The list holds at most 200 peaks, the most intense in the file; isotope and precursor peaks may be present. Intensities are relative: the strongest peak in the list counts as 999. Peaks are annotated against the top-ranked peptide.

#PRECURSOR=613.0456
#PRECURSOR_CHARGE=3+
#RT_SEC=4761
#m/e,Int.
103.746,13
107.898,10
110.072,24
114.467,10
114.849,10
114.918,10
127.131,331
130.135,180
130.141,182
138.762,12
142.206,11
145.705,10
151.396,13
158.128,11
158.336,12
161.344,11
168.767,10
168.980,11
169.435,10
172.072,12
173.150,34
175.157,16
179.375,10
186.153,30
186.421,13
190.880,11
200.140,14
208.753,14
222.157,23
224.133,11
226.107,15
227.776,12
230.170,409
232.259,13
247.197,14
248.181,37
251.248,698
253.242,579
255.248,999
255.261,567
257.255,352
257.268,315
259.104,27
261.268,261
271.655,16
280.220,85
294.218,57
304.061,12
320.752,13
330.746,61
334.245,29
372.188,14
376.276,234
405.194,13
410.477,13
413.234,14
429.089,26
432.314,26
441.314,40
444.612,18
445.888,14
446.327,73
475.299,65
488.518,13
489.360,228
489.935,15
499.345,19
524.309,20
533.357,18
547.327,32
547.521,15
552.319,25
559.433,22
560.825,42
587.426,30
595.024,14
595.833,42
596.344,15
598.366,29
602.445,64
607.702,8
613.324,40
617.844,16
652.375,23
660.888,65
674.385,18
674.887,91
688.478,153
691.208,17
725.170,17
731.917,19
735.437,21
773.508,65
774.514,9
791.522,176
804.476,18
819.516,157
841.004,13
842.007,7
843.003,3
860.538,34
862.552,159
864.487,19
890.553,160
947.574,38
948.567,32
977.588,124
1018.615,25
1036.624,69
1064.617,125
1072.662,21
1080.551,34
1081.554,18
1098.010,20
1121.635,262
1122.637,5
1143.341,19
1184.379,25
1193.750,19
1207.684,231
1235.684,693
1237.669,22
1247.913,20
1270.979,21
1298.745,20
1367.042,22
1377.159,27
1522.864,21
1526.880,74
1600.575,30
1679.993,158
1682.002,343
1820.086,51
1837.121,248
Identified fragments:
376.276,y1 +K(+229.16)
489.360,y2 +I
602.445,y3 +L
773.508,y5 +GN
860.538,y6 +S
947.574,y7 +S
1018.615,y8 +A
587.426,b1 +(+229.16)-K(+229.16)
294.218,b1^2
688.478,b2 +T
819.516,b3 +M
890.553,b4 +A
977.588,b5 +S
1064.617,b6 +S
1121.635,b7 +G
1235.684,b8 +N
674.887,b9^2 +L
552.319,b7-H2O^2
559.433,a1
791.522,a3
1036.624,a6
1207.684,a8
1837.121,p
259.104,internal-SGN
372.188,internal-SGNL
230.170,cleaved tag
127.131,reporter ion
130.135,reporter ion
130.141,reporter ion
774.514,y5 iso1
1122.637,b7 iso1
Candidates:
1) (+229.16)-K(+229.16)TMASSGNLIK(+229.16) [secure, 99%]
Theoretical neutral mass: 1836.1111 Da; Mass error: +2.1 ppm; Share of listed intensity explained: 41%; From protein: Ubiquinol-cytochrome c reductase core protein 2b (A0A3Q2DA38); Organism: Cyprinodon variegatus; Measured neutral mass: 1836.115 Da

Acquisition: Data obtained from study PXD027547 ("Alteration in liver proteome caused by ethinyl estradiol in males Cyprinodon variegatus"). Sample from Cyprinodon variegatus. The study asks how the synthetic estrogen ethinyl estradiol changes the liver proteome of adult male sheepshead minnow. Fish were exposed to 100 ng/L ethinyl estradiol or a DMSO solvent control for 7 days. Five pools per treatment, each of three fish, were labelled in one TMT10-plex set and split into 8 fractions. Experimental condition: run type: fraction series; material: liver; sex: male; TMT mix: 5 ethinyl estradiol 100 ng/L pools and 5 solvent control (DMSO) pools; time: 7 days exposure. The digest was prepared with trypsin. The instrument used was LTQ Orbitrap Elite.